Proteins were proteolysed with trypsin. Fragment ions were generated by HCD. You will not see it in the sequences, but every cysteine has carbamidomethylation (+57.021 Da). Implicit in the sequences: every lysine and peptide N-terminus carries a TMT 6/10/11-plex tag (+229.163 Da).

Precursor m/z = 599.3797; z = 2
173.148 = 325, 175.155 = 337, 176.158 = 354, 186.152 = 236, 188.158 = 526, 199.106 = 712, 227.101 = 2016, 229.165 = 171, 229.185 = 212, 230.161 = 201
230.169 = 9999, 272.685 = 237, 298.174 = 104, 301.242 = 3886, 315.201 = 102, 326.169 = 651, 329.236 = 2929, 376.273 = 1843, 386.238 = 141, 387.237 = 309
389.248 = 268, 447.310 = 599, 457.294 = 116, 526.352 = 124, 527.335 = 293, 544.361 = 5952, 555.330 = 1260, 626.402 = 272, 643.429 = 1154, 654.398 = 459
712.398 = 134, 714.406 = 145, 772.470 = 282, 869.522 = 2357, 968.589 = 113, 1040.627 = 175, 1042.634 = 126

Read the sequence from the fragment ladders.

In neutral form, the 2+ precursor at m/z 599.3797 has a mass of 1196.745 Da.

y series from the C-terminal end, starting value H2O + H+ (19.018):
y1 376.273: +357.255 = K(+229.16)
y2 447.310: +71.037 = A
y3 544.361: +97.051 = P
y4 643.429: +99.068 = V
y5 772.470: +129.041 = E
y6 869.522: +97.052 = P
From the final y ion to the full peptide (MH+): 328.23 = V with the terminal +229.16

Beginning at a proton (1.007), read the b ions from the N-terminus:
b1 329.236: +328.229 = V with the terminal +229.16
b3 555.330: +226.094 = tentatively E + P, order unknown
b4 654.398: +99.068 = V
From the end of the b ladder to the whole peptide (MH+, less water): 525.34 = an unread stretch

The matched peptide reads VPEVPAK and has a calculated mass of 1196.753 Da.

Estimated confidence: 99%
Matched peaks: 199.11: int PE-CO, 227.10: int PE, 230.17: tag ion, 301.24: a1, 326.17: int PEV, 329.24: b1, 376.27: y1, 447.31: y2, 526.35: y3-H2O, 527.34: a3, 544.36: y3, 555.33: b3, 626.40: y4-NH3, 643.43: y4, 654.40: b4, 772.47: y5, 869.52: y6